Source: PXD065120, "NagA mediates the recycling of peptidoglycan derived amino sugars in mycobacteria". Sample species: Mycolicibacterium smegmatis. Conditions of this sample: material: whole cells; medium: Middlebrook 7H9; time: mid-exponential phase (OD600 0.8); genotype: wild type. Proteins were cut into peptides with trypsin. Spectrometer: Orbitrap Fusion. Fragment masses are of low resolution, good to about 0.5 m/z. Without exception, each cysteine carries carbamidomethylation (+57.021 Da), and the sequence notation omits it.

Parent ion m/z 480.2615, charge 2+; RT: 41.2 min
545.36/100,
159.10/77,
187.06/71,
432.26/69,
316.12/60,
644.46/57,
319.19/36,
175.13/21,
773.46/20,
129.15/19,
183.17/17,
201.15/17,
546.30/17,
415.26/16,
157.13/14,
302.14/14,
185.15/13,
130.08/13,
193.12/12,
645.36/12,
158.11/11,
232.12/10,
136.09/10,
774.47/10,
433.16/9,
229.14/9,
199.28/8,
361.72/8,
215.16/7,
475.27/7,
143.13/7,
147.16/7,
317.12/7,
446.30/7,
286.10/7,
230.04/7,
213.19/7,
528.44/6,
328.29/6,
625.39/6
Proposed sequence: DAEVLISGR - near certain
PTMs: none
Monoisotopic mass: 958.5084 Da
Bond coverage: 7 of 8
Precursor neutral mass: 958.508 Da
Order not fixed by the main ion series: D1-A2
Peaks accounted for:
y1: 175.13
y2: 232.12
y3: 319.19
y4: 432.26
y5: 545.36
y6: 644.46
y7: 773.46
b2: 187.06
b3: 316.12
y1-H2O: 157.13
y2-NH3: 215.16
y3-NH3: 302.14
a2: 159.10
b4 or y4-NH3: 415.26
y4 isotope: 433.16
y5 isotope: 546.30
y6 isotope: 645.36
y7 isotope: 774.47